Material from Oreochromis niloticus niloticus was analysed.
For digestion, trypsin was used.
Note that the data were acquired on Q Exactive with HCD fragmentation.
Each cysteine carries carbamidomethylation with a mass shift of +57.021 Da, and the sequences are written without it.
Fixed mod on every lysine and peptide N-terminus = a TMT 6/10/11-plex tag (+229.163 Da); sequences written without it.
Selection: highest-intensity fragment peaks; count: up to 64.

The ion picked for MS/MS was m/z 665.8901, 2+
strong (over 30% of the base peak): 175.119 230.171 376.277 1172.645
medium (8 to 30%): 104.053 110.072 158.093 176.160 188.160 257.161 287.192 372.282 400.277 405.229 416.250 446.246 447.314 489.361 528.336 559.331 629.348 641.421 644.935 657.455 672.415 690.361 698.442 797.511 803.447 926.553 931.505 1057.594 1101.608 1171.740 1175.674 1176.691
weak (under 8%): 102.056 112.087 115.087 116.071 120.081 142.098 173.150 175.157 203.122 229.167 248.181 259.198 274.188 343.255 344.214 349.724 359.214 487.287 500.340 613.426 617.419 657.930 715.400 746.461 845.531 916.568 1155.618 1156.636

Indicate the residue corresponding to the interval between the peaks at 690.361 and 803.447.
Subtraction gives 113.086, which matches the residue mass of leucine or isoleucine (L/I) (113.084).

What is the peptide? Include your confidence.
#1 GLQIGVEMVR 0.99

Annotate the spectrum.
102.056 [imm(E)], 104.053 [imm(M)], 112.087 [imm(R-NH3)], 158.093 [y1-NH3], 175.119 [y1], 230.171 [intact tag], 257.161 [y2-NH3], 259.198 [a1], 274.188 [y2], 287.192 [b1], 372.282 [a2], 400.277 [b2], 405.229 [y3], 500.340 [a3], 528.336 [b3], 613.426 [a4], 641.421 [b4], 690.361 [y6], 698.442 [b5], 797.511 [b6], 803.447 [y7], 926.553 [b7], 931.505 [y8], 1057.594 [b8]
Probably mixed in: WAVEQLK, charge 2, m/z 666.41; its peaks: 376.277 [y1], 487.287 [b2], 489.361 [y2], 617.419 [y3], 715.400 [b4], 746.461 [y4], 845.531 [y5], 916.568 [y6]